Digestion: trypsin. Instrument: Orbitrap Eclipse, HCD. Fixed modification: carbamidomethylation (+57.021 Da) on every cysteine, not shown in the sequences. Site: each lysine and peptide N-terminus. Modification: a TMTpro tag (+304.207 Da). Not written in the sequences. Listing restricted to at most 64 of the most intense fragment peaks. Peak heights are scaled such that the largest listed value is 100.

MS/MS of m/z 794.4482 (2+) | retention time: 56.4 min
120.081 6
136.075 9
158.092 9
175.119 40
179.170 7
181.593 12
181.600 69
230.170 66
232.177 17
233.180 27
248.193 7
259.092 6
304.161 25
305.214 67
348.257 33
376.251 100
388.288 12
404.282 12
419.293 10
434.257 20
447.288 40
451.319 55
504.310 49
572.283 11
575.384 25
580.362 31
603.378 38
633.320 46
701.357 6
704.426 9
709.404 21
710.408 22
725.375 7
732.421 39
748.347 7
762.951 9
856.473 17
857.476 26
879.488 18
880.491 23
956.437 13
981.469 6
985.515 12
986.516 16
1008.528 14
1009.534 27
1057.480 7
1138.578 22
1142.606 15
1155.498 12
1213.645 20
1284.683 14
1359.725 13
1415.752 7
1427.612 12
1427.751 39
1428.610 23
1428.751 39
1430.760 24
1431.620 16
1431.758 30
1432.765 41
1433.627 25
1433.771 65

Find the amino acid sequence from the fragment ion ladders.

The 2+ precursor at m/z 794.4482 corresponds to a neutral mass of 1586.882 Da.

Reading the y ions from the C-terminus, with water plus a proton (19.018) as the start:
y1 451.319: +432.301 = K(+304.21)
y2 580.362: +129.043 = E
y3 709.404: +129.042 = E
y4 856.473: +147.069 = F
y5 985.515: +129.042 = E
The gap from the last y ion to the whole peptide (MH+) is 602.37, which corresponds to an open gap

The b-ion series, read from the N-terminus, with a start of 1.007 (one proton):
b1 376.251: +375.244 = A with the terminal +304.21
b2 447.288: +71.037 = A
b3 504.310: +57.022 = G
b4 603.378: +99.068 = V
b5 732.421: +129.043 = E
b6 879.488: +147.067 = F
b7 1008.528: +129.040 = E
How far from the last b ion to MH+ minus water? 561.35 = perhaps E + K(+304.21) (order unknown)

The peptide that matches is AAGVEFEEK, with a calculated mass of 1586.880 Da.

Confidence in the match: 99%
Peak annotations: b1 at 376.251 | tag ion at 305.214 | y1 at 451.319 | b3 at 504.310 | b2 at 447.288 | b5 at 732.421 | b4 at 603.378 | a1 at 348.257 | y2 at 580.362 | a4 at 575.384 | y3 at 709.404 | b6 at 879.488 | y4 at 856.473 | b7 at 1008.528 | y5 at 985.515 | a2 at 419.293 | a5 at 704.426 | imm F at 120.081